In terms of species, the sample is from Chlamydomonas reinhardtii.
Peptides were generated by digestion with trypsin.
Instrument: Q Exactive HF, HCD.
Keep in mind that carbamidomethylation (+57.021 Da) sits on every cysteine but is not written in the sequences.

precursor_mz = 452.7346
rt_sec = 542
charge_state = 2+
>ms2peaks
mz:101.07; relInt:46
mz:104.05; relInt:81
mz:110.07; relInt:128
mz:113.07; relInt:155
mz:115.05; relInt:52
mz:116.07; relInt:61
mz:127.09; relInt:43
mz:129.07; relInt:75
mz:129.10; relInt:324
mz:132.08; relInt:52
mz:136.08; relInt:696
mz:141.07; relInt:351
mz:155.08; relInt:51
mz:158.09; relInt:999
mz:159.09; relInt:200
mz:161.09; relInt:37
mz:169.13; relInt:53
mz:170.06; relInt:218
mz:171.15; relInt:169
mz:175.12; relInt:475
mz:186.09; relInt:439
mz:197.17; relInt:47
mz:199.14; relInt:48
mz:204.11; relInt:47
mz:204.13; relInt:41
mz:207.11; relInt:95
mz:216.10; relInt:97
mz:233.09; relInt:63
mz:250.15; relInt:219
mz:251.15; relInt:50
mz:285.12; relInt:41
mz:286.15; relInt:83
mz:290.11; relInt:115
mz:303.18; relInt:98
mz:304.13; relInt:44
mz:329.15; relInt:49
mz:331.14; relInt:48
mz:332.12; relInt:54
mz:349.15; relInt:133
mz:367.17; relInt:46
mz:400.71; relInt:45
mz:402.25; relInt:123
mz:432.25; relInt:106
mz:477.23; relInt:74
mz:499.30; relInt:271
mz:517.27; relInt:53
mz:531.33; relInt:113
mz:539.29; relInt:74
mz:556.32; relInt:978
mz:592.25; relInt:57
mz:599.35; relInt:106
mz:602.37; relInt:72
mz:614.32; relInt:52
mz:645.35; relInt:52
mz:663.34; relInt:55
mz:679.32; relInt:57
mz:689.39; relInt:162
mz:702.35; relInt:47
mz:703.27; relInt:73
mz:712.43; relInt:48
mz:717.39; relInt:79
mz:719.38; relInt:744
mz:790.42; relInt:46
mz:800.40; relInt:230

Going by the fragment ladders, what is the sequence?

The uncharged mass of the precursor at m/z 452.7346 (2+) is 903.455 Da.

With water plus a proton (19.018) as the starting point, the y ladder from the C-terminus reads:
y1 175.12: +156.10 = R
y2 303.18: +128.06 = Q
y3 402.25: +99.07 = V
y4 499.30: +97.05 = P
y5 556.32: +57.02 = G
y6 719.38: +163.06 = Y
y7 790.42: +71.04 = A
The last y ion falls 114.04 short of MH+, which corresponds to N

The b-ion series, read from the N-terminus, with a start of 1.007 (one proton):
b2 186.09: +185.08 = a gap that could be A + N, or G + Q
b3 349.15: +163.06 = Y

The match is NAYGPVQR (calculated mass 903.456 Da).

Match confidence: 99%
Ions assigned:
imm Q	101.07
int. GP-CO	127.09
imm Y	136.08
int. GP	155.08
a_2	158.09
y_1	175.12
b_2	186.09
y_4++	250.15
y_2-NH3	286.15
y_2	303.18
b_3-H2O	331.14
b_3-NH3	332.12
b_3	349.15
y_3	402.25
y_4	499.30
y_5-NH3	539.29
y_5	556.32
y_6-NH3	702.35
y_6	719.38
y_7	790.42